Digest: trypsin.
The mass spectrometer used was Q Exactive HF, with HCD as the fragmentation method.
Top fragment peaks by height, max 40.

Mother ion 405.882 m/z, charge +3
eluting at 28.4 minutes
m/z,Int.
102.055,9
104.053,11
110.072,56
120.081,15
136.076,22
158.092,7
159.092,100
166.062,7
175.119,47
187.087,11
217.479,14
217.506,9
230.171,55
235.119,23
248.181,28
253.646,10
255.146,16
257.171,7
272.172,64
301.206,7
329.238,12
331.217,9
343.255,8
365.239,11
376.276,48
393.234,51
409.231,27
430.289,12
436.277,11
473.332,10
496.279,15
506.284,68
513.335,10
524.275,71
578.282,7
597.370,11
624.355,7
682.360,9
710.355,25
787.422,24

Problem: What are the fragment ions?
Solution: y_1 +R at 175.119 | y_2 +P at 272.172 | y_3 +H at 409.231 | y_4 +P at 506.284 | y_4 2+ at 253.646 | b_1 +[+229.1629]-Y at 393.234 | b_2 +M at 524.275 | b_3 +W at 710.355 | y_1-NH3 at 158.092 | y_2-NH3 at 255.146 | a_1 at 365.239 | a_2 at 496.279 | a_3 at 682.360 | PH internal at 235.119 | imm M at 104.053 | imm H at 110.072 | imm Y at 136.076 | imm W at 159.092 | whole tag at 230.171

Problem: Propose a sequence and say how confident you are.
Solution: [+229.1629]-YMWPHPR (prob. 99%)